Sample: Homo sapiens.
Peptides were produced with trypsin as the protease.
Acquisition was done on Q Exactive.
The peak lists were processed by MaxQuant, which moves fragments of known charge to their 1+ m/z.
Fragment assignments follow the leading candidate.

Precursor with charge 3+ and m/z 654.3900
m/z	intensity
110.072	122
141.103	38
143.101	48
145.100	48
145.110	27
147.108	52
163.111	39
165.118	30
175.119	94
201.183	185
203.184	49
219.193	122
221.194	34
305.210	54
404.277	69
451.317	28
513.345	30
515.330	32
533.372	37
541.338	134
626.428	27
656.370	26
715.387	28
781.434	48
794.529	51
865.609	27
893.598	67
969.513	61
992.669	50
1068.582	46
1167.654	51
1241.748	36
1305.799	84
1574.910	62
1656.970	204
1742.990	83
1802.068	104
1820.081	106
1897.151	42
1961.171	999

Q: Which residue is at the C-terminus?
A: Residue: arginine (R).

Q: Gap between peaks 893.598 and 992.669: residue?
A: Spacing 99.071 -> valine (V), residue mass 99.068.

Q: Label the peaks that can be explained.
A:
  175.119 y1 +R
  515.330 y4 +QVL
  781.434 y6 +HE
  969.513 y8 +ST
  1068.582 y9 +V
  1167.654 y10 +V
  794.529 b2 +(itraq8)-GK(itraq8)
  893.598 b3 +V
  992.669 b4 +V
  1574.910 b9
  1656.970 b10-NH3
  865.609 a3
  1961.171 p
  110.072 Imm-H
  305.210 whole tag

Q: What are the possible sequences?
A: (itraq8)-GK(itraq8)VVSTHEQVLR
Match probability: 0.90
Lower-ranked matches: none found

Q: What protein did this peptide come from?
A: Keratin, type I cytoskeletal 14 (KRT14, P02533), residues 458 to 469.

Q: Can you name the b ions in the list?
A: b2, b3, b4 and b9.

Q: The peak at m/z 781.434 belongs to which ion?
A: m/z 781.434 represents y6, namely the last 6 residues (HEQVLR), charge 1+.